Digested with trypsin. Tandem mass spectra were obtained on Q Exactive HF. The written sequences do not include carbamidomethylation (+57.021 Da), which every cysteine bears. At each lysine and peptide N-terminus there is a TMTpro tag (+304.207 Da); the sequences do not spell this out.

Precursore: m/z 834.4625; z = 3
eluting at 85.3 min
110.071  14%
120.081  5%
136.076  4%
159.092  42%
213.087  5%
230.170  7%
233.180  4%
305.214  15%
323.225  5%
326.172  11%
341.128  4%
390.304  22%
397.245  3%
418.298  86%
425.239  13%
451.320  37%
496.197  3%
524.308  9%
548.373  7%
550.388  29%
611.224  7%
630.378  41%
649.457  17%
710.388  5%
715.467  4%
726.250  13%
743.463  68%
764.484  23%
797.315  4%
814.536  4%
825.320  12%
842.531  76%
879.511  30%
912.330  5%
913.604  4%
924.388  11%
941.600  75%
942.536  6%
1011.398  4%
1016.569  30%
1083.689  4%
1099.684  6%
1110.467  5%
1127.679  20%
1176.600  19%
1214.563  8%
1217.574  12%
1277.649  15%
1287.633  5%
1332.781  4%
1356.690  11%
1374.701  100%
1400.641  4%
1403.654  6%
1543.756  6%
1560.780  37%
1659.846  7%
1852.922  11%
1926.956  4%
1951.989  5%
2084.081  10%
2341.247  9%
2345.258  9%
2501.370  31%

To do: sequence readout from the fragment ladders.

The 3+ precursor ion, m/z 834.4625, has neutral mass 2500.366 Da.

Beginning at water plus a proton (19.018), read the y ions from the C-terminus:
y1 451.320: +432.302 = K(+304.21)
y2 550.388: +99.068 = V
y3 649.457: +99.069 = V
y4 764.484: +115.027 = D
y5 879.511: +115.027 = D
y6 1016.569: +137.058 = H
y7 1176.600: +160.031 = C(+57.02)
y8 1277.649: +101.049 = T
y9 1374.701: +97.052 = P
y10 1560.780: +186.079 = W
y11 1659.846: +99.066 = V
y? 2084.081: +424.235 = a stretch that the mass alone does not identify
MH+ minus the last y ion: 417.29 = L/I with the terminal +304.21

b ladder from the N-terminus, baseline proton = 1.007:
b1 418.298: +417.291 = L/I with the terminal +304.21
b3 630.378: +212.080 = a gap (could be D + P, in either order)
b4 743.463: +113.085 = L/I
b5 842.531: +99.068 = V
b6 941.600: +99.069 = V
b7 1127.679: +186.079 = W
b? 1852.922: +725.243 = a stretch that the mass alone does not identify
b? 1951.989: +99.067 = V
Subtract the last b ion from the whole peptide (MH+, less water): 531.37 = a gap (could be K(+304.21) + V, in either order)

These steps get as far as L[gap 212.080]LVVWPTCHDDVVK, leaving the gaps open. Any L could be I.

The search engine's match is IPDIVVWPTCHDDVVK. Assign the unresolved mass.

Gap 212.080 -> PD (212.080)
The whole peptide comes to 2500.365 Da, against 2500.366 measured.

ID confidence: 99%
Ion assignments: [(1374.701, "y9"), (418.298, "b1"), (842.531, "b5"), (941.600, "b6"), (743.463, "b4"), (159.092, "imm W"), (630.378, "b3"), (451.320, "y1"), (1560.780, "y10"), (2501.370, "p"), (1016.569, "y6"), (879.511, "y5"), (550.388, "y2"), (764.484, "y4"), (390.304, "a1"), (1127.679, "b7"), (1176.600, "y7"), (649.457, "y3"), (305.214, "whole tag"), (1277.649, "y8"), (110.071, "imm H"), (726.250, "internal PTCHDD"), (425.239, "internal PDIV"), (326.172, "internal PDI"), (1356.690, "y9-H2O"), (1852.922, "b13"), (2084.081, "y15"), (524.308, "internal PDIVV"), (611.224, "internal PTCHD"), (1659.846, "y11"), (1543.756, "y10-NH3"), (1099.684, "a7"), (213.087, "internal PD"), (1951.989, "b14"), (710.388, "internal PDIVVW"), (715.467, "a4"), (913.604, "a6"), (814.536, "a5"), (496.197, "internal PTCH")]